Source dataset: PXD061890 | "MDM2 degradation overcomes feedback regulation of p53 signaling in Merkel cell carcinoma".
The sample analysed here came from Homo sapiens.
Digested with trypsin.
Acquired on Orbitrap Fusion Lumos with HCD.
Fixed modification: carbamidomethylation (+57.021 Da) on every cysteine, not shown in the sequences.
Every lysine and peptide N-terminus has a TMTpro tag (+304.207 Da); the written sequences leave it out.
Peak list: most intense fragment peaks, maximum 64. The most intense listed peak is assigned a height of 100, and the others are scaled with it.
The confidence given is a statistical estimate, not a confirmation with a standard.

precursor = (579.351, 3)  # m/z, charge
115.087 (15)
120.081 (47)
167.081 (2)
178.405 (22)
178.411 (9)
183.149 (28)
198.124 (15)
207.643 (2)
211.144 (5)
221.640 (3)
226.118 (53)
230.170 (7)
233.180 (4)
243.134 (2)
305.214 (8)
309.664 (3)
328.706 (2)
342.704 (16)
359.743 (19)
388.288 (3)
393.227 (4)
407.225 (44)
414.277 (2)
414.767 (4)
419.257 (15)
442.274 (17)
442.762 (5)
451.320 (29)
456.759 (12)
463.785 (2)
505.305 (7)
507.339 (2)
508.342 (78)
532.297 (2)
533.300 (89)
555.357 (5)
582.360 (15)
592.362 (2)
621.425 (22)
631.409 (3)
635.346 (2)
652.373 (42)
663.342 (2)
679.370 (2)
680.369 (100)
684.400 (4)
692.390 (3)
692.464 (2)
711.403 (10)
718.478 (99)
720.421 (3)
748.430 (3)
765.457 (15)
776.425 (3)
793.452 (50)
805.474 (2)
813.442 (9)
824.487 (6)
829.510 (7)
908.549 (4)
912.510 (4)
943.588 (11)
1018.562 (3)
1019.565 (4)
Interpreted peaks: 120.081 imm. F, 183.149 int. IP-CO, 198.124 int. PQ-CO, 211.144 int. IP, 226.118 int. PQ, 305.214 tag ion, 359.743 y4²⁺, 419.257 b1, 451.320 y1, 463.785 y6-NH3²⁺, 505.305 a2, 508.342 y2, 533.300 b2, 621.425 y3, 652.373 a3, 663.342 b3-NH3, 680.369 b3, 718.478 y4, 765.457 a4, 776.425 b4-NH3, 793.452 b4, 829.510 y5-NH3, 943.588 y6, 1018.562 b6, 1019.565 b6 iso1
Putative IDs:
1. NNFIPQPIGK - 0.99
Modifications: only the fixed ones; Matched intensity: 74%; Backbone bonds with an ion: 8 of 9; Source protein: E3 ubiquitin-protein ligase UBR5 (UBR5, O95071); Organism: Homo sapiens; Neutral mass: 1735.031 Da